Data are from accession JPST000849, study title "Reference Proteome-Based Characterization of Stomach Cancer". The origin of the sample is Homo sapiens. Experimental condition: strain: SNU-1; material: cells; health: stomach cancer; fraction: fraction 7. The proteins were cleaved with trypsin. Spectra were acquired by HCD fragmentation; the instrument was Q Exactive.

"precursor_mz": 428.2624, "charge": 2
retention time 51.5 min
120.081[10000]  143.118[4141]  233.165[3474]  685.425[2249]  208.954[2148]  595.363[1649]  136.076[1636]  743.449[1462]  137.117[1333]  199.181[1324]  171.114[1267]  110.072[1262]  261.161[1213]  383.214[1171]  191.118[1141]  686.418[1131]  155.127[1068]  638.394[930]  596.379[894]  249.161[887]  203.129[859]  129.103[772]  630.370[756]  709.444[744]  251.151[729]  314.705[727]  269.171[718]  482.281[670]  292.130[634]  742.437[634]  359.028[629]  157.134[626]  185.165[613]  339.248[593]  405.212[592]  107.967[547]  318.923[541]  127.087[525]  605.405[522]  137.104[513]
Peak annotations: y1 at 155.13; y2 at 269.17; y3 at 383.21; y4 at 482.28; y5 at 595.36; y6 at 742.44; b2 at 261.16; y1-H2O at 137.12; a2 at 233.17; imm F at 120.08
Best candidate: LFLVNNK[Label:13C(6)15N(2)]
Posterior probability: 99%
Elemental formula: C34[13C]6H66N8[15N]2O10
Monoisotopic mass: 854.5105 Da
Mass error: -0.3 ppm
Bonds covered: 6 of 6
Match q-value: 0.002
From protein: Protein phosphatase 1 regulatory subunit 7 (PPP1R7, Q15435)
Residues: 169-175
Precursor neutral mass: 854.510 Da
Residues the ladder does not order: none